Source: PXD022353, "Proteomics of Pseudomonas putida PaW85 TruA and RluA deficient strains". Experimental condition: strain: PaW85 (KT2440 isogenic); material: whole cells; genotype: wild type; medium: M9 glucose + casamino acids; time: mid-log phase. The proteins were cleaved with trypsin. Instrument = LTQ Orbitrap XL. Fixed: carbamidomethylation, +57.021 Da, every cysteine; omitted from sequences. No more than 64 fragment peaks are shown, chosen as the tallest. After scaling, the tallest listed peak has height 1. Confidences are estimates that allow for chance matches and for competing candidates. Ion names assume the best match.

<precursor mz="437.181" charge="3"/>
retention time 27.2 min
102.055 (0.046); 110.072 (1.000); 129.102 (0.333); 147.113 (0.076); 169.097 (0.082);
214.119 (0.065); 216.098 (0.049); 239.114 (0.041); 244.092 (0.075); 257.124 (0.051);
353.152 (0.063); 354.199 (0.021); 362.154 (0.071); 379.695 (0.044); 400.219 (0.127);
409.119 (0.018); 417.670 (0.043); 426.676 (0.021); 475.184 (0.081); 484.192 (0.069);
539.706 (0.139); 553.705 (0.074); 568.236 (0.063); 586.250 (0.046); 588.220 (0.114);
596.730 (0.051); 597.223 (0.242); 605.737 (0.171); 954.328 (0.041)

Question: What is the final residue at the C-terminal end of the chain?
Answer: Threonine, written T.

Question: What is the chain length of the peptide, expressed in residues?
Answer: It contains 11 residues.

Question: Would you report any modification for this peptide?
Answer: No, none to report.

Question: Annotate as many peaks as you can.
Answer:
257.12	y2
586.25	y5
362.15	y6++
426.68	y7++
484.19	y8++
605.74	y10++
214.12	b2
102.06	y1-H2O
239.11	y2-H2O
568.24	y5-H2O
353.15	y6-H2O++
417.67	y7-H2O++
475.18	y8-H2O++
539.71	y9-H2O++
596.73	y10-H2O++
597.22	y10-NH3++
216.10	internal-NE-CO
244.09	internal-NE
110.07	immonium H

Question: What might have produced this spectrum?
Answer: VNEDEHEEAHT
Conf.: 99%

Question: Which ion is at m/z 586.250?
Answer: The ion observed at m/z 586.250 is y5. It represents the last 5 residues (EEAHT), charge 1+.

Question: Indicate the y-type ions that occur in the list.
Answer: y2, y5, y6, y7, y8 and y10.